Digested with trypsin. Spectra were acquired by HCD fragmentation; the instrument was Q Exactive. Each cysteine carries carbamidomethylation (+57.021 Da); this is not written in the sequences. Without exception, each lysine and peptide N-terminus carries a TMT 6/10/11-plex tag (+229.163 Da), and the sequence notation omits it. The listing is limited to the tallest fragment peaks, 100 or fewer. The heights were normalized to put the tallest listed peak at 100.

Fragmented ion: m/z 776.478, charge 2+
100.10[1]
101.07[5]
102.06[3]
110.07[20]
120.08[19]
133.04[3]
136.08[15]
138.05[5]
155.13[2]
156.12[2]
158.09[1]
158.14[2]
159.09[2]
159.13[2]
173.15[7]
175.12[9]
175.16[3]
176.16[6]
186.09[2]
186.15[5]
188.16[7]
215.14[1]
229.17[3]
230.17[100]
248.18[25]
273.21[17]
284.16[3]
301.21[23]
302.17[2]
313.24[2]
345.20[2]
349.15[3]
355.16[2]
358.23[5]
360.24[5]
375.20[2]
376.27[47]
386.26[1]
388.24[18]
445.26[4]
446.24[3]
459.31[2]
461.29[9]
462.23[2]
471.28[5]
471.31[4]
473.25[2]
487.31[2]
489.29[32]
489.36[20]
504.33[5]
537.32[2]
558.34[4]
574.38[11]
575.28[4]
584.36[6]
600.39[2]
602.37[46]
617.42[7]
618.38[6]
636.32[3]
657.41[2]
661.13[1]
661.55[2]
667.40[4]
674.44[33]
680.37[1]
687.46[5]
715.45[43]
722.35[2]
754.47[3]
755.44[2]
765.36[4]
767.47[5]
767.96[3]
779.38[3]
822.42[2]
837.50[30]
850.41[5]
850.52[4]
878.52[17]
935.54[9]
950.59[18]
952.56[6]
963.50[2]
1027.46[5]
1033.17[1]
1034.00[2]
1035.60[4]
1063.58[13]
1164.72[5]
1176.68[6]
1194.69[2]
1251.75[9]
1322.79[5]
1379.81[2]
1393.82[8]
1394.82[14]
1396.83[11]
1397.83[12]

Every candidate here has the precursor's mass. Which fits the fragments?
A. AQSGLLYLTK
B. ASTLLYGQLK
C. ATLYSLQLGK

The answer is B. A count of matched b and y ions gives 4 for A, 16 for B and 6 for C.

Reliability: 99%
Annotation: 230.17 whole tag | 376.27 y1 | 602.37 b4 | 715.45 b5 | 674.44 y4 | 489.29 b3 | 837.50 y5 | 301.21 b1 | 489.36 y2 | 950.59 y6 | 388.24 b2 | 878.52 b6 | 273.21 a1 | 136.08 Imm-Y | 574.38 a4 | 461.29 a3 | 1251.75 y9 | 935.54 b7 | 617.42 y3 | 584.36 b4-H2O | 1176.68 b9 | 1164.72 y8 | 360.24 a2 | 101.07 Imm-Q | 471.28 b3-H2O | 687.46 a5 | 767.47 precursor-H2O²⁺ | 850.52 a6 | 767.96 precursor-NH3²⁺ | 349.15 int YGQ | 284.16 int STL-H2O | 600.39 y3-NH3 | 302.17 int STL | 462.23 int LYGQ | 657.41 y4-NH3 | 186.09 int GQ | 215.14 int TL | 158.09 int GQ-CO